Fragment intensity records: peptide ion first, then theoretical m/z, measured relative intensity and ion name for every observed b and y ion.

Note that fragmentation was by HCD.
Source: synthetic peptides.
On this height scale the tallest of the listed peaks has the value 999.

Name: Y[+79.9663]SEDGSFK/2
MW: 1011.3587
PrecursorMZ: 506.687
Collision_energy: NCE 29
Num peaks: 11
147.11 240 y1
294.18 210 y2
331.07 310 b2
381.21 100 y3
385.17 20 y7^2+
438.23 470 y4
460.11 40 b3
553.26 719 y5
575.14 10 b4
682.30 969 y6
769.34 999 y7

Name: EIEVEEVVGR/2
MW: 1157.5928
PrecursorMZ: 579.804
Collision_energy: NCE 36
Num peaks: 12
175.12 160 y1
232.14 250 y2
243.13 220 b2
331.21 260 y3
372.18 130 b3
430.28 320 y4
515.28 20 y9^2+
559.32 519 y5
688.36 999 y6
787.43 589 y7
916.47 739 y8
1029.56 10 y9

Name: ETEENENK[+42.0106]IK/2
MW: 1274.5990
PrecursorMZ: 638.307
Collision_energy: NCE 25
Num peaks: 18
147.11 649 y1
231.10 270 b2
260.20 330 y2
360.14 90 b3
394.22 30 y6^2+
430.30 220 y3
458.74 70 y7^2+
489.18 30 b4
523.26 170 y8^2+
544.35 529 y4
573.79 130 y9^2+
673.39 519 y5
732.27 20 b6
787.43 999 y6
916.47 639 y7
1016.42 30 b8
1045.52 549 y8
1129.50 60 b9

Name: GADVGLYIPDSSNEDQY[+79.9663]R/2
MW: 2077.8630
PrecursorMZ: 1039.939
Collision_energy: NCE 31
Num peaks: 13
244.09 120 b3
400.18 40 b5
513.27 120 b6
546.21 140 y3
645.74 50 y10^2+
661.23 40 y4
676.33 280 b7
789.41 40 b8
1078.38 310 y8
1193.41 120 y9
1290.46 999 y10
1403.55 100 y11
1566.61 60 y12

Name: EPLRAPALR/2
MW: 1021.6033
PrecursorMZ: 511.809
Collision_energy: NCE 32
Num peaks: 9
175.12 210 y1
342.22 20 y6^2+
398.76 20 y7^2+
447.29 999 y8^2+
456.29 140 y4
496.29 20 b4
527.33 150 y5
735.41 30 b7
848.50 70 b8

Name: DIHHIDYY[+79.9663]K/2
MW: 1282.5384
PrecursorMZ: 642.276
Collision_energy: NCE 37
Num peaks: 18
147.11 210 y1
229.12 40 b2
366.18 999 b3
390.14 629 y2
447.71 20 b7^2+
459.69 300 y6^2+
503.24 360 b4
528.22 320 y7^2+
553.21 460 y3
584.76 40 y8^2+
616.32 100 b5
668.23 559 y4
731.35 230 b6
781.32 460 y5
894.41 70 b7
918.38 470 y6
1055.43 60 y7
1137.44 30 b8

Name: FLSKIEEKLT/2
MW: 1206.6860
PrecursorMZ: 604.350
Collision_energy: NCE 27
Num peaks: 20
120.07 350 y1
233.15 160 y2
261.16 300 b2
348.19 100 b3
361.24 90 y3
430.76 50 y7^2+
474.27 420 y8^2+
476.29 60 b4
488.28 190 b8^2+
490.29 120 y4
530.82 480 y9^2+
544.82 999 b9^2+
589.37 130 b5
619.33 130 y5
718.41 150 b6
732.41 260 y6
847.46 190 b7
860.51 50 y7
947.54 490 y8
975.55 480 b8

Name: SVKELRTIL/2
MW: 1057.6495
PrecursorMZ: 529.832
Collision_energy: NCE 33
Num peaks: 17
132.10 60 y1
187.11 300 b2
245.19 10 y2
315.20 30 b3
407.74 50 b7^2+
436.78 789 y7^2+
444.25 90 b4
464.28 80 b8^2+
486.32 70 y8^2+
502.33 120 y4
557.33 20 b5
615.42 440 y5
713.43 30 b6
744.46 999 y6
814.48 50 b7
872.56 949 y7
927.56 20 b8

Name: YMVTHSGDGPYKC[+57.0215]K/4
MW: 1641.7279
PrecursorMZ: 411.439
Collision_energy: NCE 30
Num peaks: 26
147.11 370 y1
295.11 70 b2
299.65 10 y4^2+
307.14 589 y2
316.65 20 b5^2+
348.18 280 y5^2+
376.69 999 y6^2+
383.51 380 y10^3+
417.19 370 y11^3+
434.21 50 y7^2+
435.24 250 y3
450.22 190 y12^3+
462.72 110 y8^2+
474.70 10 b9^2+
493.90 120 y13^3+
506.23 509 y9^2+
574.76 549 y10^2+
598.30 290 y4
625.29 589 y11^2+
674.82 220 y12^2+
695.35 100 y5
752.38 230 y6
867.40 40 y7
924.42 130 y8
1011.46 290 y9
1148.52 10 y10

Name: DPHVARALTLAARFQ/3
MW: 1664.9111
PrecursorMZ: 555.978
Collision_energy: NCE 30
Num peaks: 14
213.09 23 b2
350.15 91 b3
353.21 23 y6^2+
374.20 23 b7^2+
430.74 23 b8^2+
481.26 45 b9^2+
521.28 159 y4
573.84 23 y10^2+
592.32 272 y5
609.36 522 y11^2+
658.89 999 y12^2+
705.40 114 y6
727.42 431 y13^2+
806.45 91 y7